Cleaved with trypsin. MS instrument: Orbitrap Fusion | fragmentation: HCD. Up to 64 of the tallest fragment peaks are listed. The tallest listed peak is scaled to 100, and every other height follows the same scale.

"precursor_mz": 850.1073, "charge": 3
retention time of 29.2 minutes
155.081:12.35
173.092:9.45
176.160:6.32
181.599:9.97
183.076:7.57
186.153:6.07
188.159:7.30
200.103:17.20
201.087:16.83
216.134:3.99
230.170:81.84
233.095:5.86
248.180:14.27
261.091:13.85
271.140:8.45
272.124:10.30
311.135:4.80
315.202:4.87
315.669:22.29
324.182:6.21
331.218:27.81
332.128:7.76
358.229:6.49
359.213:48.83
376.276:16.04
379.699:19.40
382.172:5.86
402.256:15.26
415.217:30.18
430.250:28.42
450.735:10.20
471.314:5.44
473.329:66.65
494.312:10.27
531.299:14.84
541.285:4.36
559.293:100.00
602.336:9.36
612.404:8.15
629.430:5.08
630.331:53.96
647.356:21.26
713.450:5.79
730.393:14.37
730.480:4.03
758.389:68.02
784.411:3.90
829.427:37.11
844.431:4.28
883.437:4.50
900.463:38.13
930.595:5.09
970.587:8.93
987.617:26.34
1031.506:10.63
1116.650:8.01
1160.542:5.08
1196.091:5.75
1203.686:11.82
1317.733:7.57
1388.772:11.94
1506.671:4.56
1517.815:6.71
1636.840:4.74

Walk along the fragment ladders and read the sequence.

Precursor record: m/z 850.1073 | charge 3+ | neutral mass 2547.300 Da.

The y ions, taken from the C-terminus, build up from water plus a proton (19.018):
y1 376.276: +357.258 = K(+229.16)
y2 473.329: +97.053 = P
y3 629.430: +156.101 = R
y4 730.480: +101.050 = T
y6 930.595: +200.115 = possibly L/I + S, or T + V
y7 987.617: +57.022 = G
y8 1116.650: +129.033 = E
y9 1203.686: +87.036 = S
y10 1317.733: +114.047 = N
y11 1388.772: +71.039 = A
y12 1517.815: +129.043 = E
From the last y ion up to MH+: 1030.49 = residues left unassigned

Reading from the N-terminal end, the b series starts at a proton (1.007):
b1 359.213: +358.206 = E with the terminal +229.16
b2 430.250: +71.037 = A
b3 559.293: +129.043 = E
b4 630.331: +71.038 = A
b5 758.389: +128.058 = Q
b6 829.427: +71.038 = A
b7 900.463: +71.036 = A
b8 1031.506: +131.043 = M
b9 1160.542: +129.036 = E

Reading, N- to C-terminus: [TMT6plex]-EAEAQAAMEANSEG<200.115>TRPK[TMT6plex] (unresolved stretches are given as masses).

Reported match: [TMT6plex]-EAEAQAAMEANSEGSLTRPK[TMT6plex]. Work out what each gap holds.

- SL: calculated 200.116, observed 200.115
Whole peptide: calculated 2547.300 Da, measured 2547.300.

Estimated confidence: 99%
Ion assignments: {"376.276": "y1", "473.329": "y2", "629.430": "y3", "730.480": "y4", "930.595": "y6", "987.617": "y7", "494.312": "y7²⁺", "1116.650": "y8", "1203.686": "y9", "1317.733": "y10", "1388.772": "y11", "1517.815": "y12", "359.213": "b1", "430.250": "b2", "559.293": "b3", "630.331": "b4", "758.389": "b5", "829.427": "b6", "900.463": "b7", "1031.506": "b8", "1160.542": "b9", "612.404": "y3-NH3", "713.450": "y4-NH3", "970.587": "y7-NH3", "541.285": "b3-H2O", "883.437": "b7-NH3", "331.218": "a1", "402.256": "a2", "531.299": "a3", "602.336": "a4", "730.393": "a5", "844.431": "prec-NH3³⁺", "173.092": "int(AE-CO)", "183.076": "int(AE-H2O)", "200.103": "int(AQ)", "201.087": "int(AE)", "233.095": "int(ME-CO)", "261.091": "int(ME)", "271.140": "int(AQA)", "272.124": "int(AEA)", "332.128": "int(AME)", "230.170": "cleaved tag"}